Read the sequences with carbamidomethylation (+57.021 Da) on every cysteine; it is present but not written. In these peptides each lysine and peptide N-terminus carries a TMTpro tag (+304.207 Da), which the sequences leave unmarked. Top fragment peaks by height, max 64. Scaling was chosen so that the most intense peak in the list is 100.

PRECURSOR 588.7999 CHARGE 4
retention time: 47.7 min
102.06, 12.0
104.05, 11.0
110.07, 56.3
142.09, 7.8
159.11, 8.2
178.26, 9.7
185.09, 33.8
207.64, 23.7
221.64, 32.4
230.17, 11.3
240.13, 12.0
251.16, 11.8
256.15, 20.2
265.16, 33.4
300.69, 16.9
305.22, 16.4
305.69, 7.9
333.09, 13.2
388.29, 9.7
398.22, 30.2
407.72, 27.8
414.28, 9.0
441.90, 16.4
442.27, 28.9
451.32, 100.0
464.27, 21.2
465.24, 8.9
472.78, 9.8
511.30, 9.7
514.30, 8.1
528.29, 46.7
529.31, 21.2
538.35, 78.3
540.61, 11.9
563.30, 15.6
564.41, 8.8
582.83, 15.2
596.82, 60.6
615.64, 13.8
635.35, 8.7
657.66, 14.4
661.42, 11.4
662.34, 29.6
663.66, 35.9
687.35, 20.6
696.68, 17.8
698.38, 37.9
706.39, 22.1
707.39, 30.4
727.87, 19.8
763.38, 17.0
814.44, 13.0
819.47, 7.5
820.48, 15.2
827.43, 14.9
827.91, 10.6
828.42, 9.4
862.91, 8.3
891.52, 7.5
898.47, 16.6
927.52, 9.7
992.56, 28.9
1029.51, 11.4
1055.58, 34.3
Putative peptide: HSVGELQHMMAECSK (confidence 0.99)
Chemical formula: C86[13C]14H164N24[15N]4O30S3
Calculated mass: 2351.1681 Da
Share of listed intensity explained: 64%
Backbone bonds with an ion: 13 of 14
Protein match: Carnitine O-palmitoyltransferase 2, mitochondrial (Cpt2, P52825)
Fragment ions:
102.06, 12.0 (imm E)
104.05, 11.0 (imm M)
110.07, 56.3 (imm H)
142.09, 7.8 (unknown)
159.11, 8.2 (unknown)
178.26, 9.7 (unknown)
185.09, 33.8 (unknown)
207.64, 23.7 (unknown)
221.64, 32.4 (b1 2+)
230.17, 11.3 (unknown)
240.13, 12.0 (unknown)
251.16, 11.8 (unknown)
256.15, 20.2 (b2-H2O 2+)
265.16, 33.4 (b2 2+)
300.69, 16.9 (unknown)
305.22, 16.4 (cleaved tag)
305.69, 7.9 (b3-H2O 2+)
333.09, 13.2 (unknown)
388.29, 9.7 (unknown)
398.22, 30.2 (b8 3+)
407.72, 27.8 (b5 2+)
414.28, 9.0 (a1)
441.90, 16.4 (b9 3+)
442.27, 28.9 (b1)
451.32, 100.0 (y1)
464.27, 21.2 (b6 2+)
465.24, 8.9 (unknown)
472.78, 9.8 (unknown)
511.30, 9.7 (b2-H2O)
514.30, 8.1 (unknown)
528.29, 46.7 (b7 2+)
529.31, 21.2 (b2)
538.35, 78.3 (y2)
540.61, 11.9 (unknown)
563.30, 15.6 (unknown)
564.41, 8.8 (unknown)
582.83, 15.2 (unknown)
596.82, 60.6 (b8 2+)
615.64, 13.8 (unknown)
635.35, 8.7 (unknown)
657.66, 14.4 (unknown)
661.42, 11.4 (unknown)
662.34, 29.6 (b9 2+)
663.66, 35.9 (unknown)
687.35, 20.6 (unknown)
696.68, 17.8 (unknown)
698.38, 37.9 (y3)
706.39, 22.1 (unknown)
707.39, 30.4 (unknown)
727.87, 19.8 (b10 2+)
763.38, 17.0 (b11 2+)
814.44, 13.0 (b5)
819.47, 7.5 (unknown)
820.48, 15.2 (unknown)
827.43, 14.9 (y4)
827.91, 10.6 (b12 2+)
828.42, 9.4 (unknown)
862.91, 8.3 (y12 2+)
891.52, 7.5 (unknown)
898.47, 16.6 (y5)
927.52, 9.7 (b6)
992.56, 28.9 (unknown)
1029.51, 11.4 (y6)
1055.58, 34.3 (b7)

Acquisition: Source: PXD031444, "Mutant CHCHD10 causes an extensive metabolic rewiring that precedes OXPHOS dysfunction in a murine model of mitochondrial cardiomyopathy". Sample from Mus musculus. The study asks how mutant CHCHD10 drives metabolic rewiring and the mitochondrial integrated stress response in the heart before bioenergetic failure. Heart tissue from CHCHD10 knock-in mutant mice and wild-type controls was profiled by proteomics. Recorded for this sample: material: heart. Enzymatic digestion was performed using trypsin. Instrument used: Orbitrap Fusion Lumos. Fragmentation used: HCD.